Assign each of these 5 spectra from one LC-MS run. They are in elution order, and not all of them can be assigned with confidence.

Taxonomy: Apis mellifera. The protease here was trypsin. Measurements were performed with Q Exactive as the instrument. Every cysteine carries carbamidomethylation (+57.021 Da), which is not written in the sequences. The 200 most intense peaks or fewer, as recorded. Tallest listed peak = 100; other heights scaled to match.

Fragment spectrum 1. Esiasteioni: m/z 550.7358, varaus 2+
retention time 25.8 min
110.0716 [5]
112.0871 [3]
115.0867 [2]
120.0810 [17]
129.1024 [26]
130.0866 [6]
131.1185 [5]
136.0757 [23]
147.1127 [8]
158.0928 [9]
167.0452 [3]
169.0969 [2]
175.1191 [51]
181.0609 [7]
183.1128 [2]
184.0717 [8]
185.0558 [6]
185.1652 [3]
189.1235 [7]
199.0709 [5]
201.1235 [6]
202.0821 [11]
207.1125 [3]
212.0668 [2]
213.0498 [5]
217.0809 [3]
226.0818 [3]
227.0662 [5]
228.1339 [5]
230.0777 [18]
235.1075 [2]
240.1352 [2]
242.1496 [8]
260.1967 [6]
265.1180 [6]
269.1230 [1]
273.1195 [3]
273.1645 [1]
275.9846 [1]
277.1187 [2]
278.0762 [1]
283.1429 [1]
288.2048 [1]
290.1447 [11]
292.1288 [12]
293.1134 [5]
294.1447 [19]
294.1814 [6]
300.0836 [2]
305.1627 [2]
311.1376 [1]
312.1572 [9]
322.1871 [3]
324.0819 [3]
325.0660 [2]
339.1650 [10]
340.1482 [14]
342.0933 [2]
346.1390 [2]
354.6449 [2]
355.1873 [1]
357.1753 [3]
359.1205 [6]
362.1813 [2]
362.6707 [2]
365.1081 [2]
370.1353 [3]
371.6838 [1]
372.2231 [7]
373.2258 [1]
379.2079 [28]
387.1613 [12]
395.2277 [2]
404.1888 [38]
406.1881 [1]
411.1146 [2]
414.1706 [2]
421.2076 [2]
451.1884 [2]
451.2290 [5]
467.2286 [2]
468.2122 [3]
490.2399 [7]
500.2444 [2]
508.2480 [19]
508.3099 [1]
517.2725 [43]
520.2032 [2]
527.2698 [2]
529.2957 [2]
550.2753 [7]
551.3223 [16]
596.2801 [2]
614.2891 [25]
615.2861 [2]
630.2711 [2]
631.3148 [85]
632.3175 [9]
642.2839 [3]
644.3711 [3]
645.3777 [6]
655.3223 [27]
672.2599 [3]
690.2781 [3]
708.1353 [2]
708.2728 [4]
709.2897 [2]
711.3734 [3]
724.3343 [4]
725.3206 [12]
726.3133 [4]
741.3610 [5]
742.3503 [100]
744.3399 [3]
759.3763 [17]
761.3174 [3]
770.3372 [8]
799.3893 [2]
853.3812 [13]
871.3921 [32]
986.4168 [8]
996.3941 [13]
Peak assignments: 175.1191 y1 +R; 322.1871 y2 +F; 379.2079 y3 +G; 508.2480 y4 +E; 655.3223 y5 +F; 742.3503 y6 +S; 371.6838 y6++; 871.3921 y7 +E; 986.4168 y8 +D; 230.0777 b2 +ND; 359.1205 b3 +E; 158.0928 y1-NH3; 305.1627 y2-NH3; 362.1813 y3-NH3; 490.2399 y4-H2O; 724.3343 y6-H2O; 725.3206 y6-NH3; 362.6707 y6-H2O++; 853.3812 y7-H2O; 212.0668 b2-H2O; 213.0498 b2-NH3; 342.0933 b3-NH3; 202.0821 a2; 112.0871 immonium R-NH3; 120.0810 immonium F
Matches:
* NDESFEGFR [99%]
Calculated monoisotopic mass: 1099.4571 Da
Precursor neutral mass: 1099.457 Da

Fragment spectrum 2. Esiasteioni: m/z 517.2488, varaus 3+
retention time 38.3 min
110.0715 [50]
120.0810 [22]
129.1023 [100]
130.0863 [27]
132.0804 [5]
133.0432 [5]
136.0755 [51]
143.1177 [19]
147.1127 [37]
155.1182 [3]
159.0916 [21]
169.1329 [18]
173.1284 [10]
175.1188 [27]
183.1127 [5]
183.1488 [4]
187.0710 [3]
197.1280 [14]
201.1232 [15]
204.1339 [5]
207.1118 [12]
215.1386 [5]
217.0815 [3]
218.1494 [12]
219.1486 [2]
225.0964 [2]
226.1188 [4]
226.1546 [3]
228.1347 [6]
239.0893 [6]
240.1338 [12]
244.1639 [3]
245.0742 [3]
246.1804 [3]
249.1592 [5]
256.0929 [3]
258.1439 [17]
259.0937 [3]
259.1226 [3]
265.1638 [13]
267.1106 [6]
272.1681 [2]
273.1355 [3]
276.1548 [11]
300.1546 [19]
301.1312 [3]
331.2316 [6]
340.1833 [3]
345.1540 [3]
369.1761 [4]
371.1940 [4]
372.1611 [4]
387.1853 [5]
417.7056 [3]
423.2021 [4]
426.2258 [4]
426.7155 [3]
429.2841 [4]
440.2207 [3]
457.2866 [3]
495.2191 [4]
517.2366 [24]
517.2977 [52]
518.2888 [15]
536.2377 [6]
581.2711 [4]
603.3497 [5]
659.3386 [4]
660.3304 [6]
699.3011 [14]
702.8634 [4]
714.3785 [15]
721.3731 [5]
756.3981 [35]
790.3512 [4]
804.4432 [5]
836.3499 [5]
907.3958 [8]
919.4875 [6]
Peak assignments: 147.1127 y1 +K; 276.1548 y2 +E; 536.2377 y4 +ME; 699.3011 y5 +Y; 907.3958 y7 +AH; 714.3785 b7; 426.2258 b8++ +H; 129.1023 y1-H2O; 130.0863 y1-NH3; 258.1439 y2-H2O; 387.1853 y3-H2O; 581.2711 y10-NH3++; 240.1338 b2-NH3; 120.0810 b2-H2O++; 417.7056 b8-NH3++; 110.0715 immonium H; 136.0755 immonium Y
Matches:
* KQDSAIAHYMEEK [99%]
Calculated monoisotopic mass: 1548.7242 Da
From protein: Ferritin (551684, A0A7M7R7Z9)
Precursor neutral mass: 1548.725 Da

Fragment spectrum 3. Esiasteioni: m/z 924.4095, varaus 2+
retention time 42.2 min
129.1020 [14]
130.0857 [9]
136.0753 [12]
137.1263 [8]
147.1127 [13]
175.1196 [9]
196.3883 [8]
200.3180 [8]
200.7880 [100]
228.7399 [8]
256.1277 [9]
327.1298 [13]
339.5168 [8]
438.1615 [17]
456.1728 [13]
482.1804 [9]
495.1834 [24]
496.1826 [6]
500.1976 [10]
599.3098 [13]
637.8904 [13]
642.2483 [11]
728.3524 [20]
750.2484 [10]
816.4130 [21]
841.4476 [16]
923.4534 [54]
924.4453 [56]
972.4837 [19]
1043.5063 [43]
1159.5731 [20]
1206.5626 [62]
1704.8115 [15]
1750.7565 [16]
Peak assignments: 147.1127 y1 +K; 599.3098 y5; 728.3524 y6 +E; 841.4476 y7 +L; 972.4837 y8 +M; 1043.5063 y9 +A; 1206.5626 y10 +Y; 327.1298 b3 +(-17.03)-QNT; 456.1728 b4 +E; 642.2483 b6 +GE; 129.1020 y1-H2O; 130.0857 y1-NH3; 438.1615 b4-H2O; 495.1834 b5-H2O; 136.0753 immonium Y; 496.1826 b5-H2O 13C
Matches:
* (-17.03)-QNTEGEYAMLEHESVK [99%]
Calculated monoisotopic mass: 1846.8043 Da
From protein: Isocitrate dehydrogenase [NAD] subunit gamma, mitochondrial (410396, A0A7M7R6P0)
Precursor neutral mass: 1846.804 Da

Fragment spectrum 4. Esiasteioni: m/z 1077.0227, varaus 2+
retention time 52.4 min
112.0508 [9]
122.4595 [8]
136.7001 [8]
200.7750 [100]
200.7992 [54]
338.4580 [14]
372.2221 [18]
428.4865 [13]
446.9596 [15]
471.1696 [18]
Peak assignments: 372.2221 y3 +PQK
Matches:
* DVDPEEDVYVEHQLIPQK [60%]
* none of these [40%]
Precursor neutral mass: 2152.031 Da

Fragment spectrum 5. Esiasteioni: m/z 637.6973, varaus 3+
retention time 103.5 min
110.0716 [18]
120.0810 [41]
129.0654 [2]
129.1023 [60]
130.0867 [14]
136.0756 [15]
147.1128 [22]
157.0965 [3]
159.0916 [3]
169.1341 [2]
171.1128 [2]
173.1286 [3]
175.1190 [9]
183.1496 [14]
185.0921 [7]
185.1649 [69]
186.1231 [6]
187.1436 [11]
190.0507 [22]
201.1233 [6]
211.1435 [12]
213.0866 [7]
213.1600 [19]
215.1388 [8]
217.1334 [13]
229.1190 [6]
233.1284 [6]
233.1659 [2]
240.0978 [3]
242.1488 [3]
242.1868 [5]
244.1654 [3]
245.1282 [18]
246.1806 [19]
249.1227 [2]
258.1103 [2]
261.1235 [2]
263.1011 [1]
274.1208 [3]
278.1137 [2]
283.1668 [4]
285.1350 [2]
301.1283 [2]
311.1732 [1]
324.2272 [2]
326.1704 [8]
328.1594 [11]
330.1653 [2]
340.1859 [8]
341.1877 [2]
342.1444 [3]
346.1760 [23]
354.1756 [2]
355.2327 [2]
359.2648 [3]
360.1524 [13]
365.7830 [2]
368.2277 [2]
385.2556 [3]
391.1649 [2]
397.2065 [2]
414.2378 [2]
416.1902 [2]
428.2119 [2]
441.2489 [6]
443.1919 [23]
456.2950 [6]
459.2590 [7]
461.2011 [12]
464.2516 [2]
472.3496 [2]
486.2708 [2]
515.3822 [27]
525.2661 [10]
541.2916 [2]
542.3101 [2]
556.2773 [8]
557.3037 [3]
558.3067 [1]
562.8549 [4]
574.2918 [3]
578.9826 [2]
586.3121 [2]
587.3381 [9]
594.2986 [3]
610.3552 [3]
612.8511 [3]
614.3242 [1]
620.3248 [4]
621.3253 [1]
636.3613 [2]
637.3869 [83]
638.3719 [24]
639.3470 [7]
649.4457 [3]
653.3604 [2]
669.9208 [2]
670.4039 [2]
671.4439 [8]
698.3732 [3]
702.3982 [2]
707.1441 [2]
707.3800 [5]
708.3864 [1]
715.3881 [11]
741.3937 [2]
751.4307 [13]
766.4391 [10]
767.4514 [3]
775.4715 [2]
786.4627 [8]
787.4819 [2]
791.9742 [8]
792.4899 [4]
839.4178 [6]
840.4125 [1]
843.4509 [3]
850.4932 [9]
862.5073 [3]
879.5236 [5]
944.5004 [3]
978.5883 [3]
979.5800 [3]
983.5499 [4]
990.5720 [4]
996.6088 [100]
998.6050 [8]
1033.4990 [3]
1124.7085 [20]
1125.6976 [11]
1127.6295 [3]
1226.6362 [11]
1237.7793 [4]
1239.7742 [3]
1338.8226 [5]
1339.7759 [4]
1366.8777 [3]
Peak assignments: 175.1190 y1 +R; 385.2556 y3 +PL; 456.2950 y4 +A; 587.3381 y5 +M; 715.3881 y6 +Q; 843.4509 y7 +Q; 944.5004 y8 +T; 242.1488 b2 +QI; 355.2327 b3 +I; 541.2916 b5 +EG; 368.2277 y3-NH3; 698.3732 y6-NH3
Matches:
* QIIEGLLSLTQQMAPLR [90%]
Calculated monoisotopic mass: 1910.0659 Da
From protein: Krueppel homolog 2 (725957, A0A7M7GX76)
Precursor neutral mass: 1910.070 Da
Apparently also in the isolation window: VIDPFTIKPLDAQLIVK, 3+, precursor 637.38. Ions: 147.1128 y1; 213.1600 b2; 246.1806 y2; 359.2648 y3; 472.3496 y4; 671.4439 y6; 996.6088 y9; 1124.7085 y10